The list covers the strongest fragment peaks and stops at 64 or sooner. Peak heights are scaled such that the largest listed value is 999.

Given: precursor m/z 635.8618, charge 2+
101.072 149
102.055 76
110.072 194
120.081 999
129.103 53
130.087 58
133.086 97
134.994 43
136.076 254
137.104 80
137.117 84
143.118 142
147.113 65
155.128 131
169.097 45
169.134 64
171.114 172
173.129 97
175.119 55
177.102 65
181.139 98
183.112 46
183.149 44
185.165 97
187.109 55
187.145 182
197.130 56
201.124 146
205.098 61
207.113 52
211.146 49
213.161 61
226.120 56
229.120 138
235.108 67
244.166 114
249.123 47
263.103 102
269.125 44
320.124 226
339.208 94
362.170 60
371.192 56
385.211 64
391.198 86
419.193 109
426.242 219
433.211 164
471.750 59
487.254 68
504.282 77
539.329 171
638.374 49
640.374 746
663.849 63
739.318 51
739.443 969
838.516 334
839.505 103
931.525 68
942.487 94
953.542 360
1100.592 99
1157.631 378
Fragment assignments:
ion	m/z
Imm-F	120.08
y7	739.44
y6	640.37
y11	1157.63
y9	953.54
y8	838.52
internal-GFD	320.12
y4	426.24
b2	171.11
y5	539.33
b4	433.21
internal-VT	201.12
a2	143.12
internal-GFDV	419.19
internal-FD	263.10
y1	181.14
internal-VT-CO	173.13
y3	339.21
internal-FD-CO	235.11
internal-GF-CO	177.10
internal-GF	205.10
internal-FDV	362.17
internal-VT-H2O	183.11
Call: IGFDVVTLSGTR(+6) - 99%
Molecular formula: C50[13C]6H93N15O18
Intensity explained: 63%
Bond coverage: 10 of 11
From protein: Cancer-related nucleoside-triphosphatase (NTPCR, Q9BSD7)
Species: Homo sapiens
Measured neutral mass: 1269.709 Da

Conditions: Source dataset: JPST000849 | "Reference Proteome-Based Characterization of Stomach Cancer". The biological source of the sample is Homo sapiens. The sample: strain: SNU-16; material: cells; health: stomach cancer; fraction: fraction 6. The enzyme used for digestion was trypsin. Precursors were fragmented using HCD; instrument: Q Exactive.